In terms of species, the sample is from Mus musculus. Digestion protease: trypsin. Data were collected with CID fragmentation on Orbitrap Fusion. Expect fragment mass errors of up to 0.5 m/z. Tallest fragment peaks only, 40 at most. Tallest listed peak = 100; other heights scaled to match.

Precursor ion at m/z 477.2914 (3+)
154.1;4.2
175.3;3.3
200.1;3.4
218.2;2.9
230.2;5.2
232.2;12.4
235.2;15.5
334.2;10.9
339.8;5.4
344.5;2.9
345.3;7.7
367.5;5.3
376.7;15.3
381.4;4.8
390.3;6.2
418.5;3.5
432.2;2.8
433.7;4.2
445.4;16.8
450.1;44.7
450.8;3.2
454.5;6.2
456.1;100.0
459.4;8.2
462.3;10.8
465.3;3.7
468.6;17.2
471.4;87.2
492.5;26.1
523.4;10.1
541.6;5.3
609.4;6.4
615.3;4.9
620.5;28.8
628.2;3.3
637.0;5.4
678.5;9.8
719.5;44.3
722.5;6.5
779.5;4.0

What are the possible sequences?
- [TMT6plex]-VIVHTQM[Oxidation]K[TMT6plex], highly likely, 95%

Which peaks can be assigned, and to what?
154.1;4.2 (?)
175.3;3.3 (?)
200.1;3.4 (?)
218.2;2.9 (?)
230.2;5.2 (?)
232.2;12.4 (?)
235.2;15.5 (?)
334.2;10.9 (?)
339.8;5.4 (b4^2+)
344.5;2.9 (?)
345.3;7.7 (?)
367.5;5.3 (?)
376.7;15.3 (y4^2+ or y1)
381.4;4.8 (?)
390.3;6.2 (b5^2+)
418.5;3.5 (?)
432.2;2.8 (?)
433.7;4.2 (?)
445.4;16.8 (y5^2+ or b6-18^2+)
450.1;44.7 (?)
450.8;3.2 (?)
454.5;6.2 (b6^2+)
456.1;100.0 (?)
459.4;8.2 (?)
462.3;10.8 (?)
465.3;3.7 (?)
468.6;17.2 (?)
471.4;87.2 (precursor-18^3+)
492.5;26.1 (?)
523.4;10.1 (y2)
541.6;5.3 (b3)
609.4;6.4 (?)
615.3;4.9 (?)
620.5;28.8 (?)
628.2;3.3 (?)
637.0;5.4 (?)
678.5;9.8 (b4)
719.5;44.3 (?)
722.5;6.5 (?)
779.5;4.0 (b5)

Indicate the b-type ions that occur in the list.
b3, b4, b5 and b6.

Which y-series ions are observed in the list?
y2.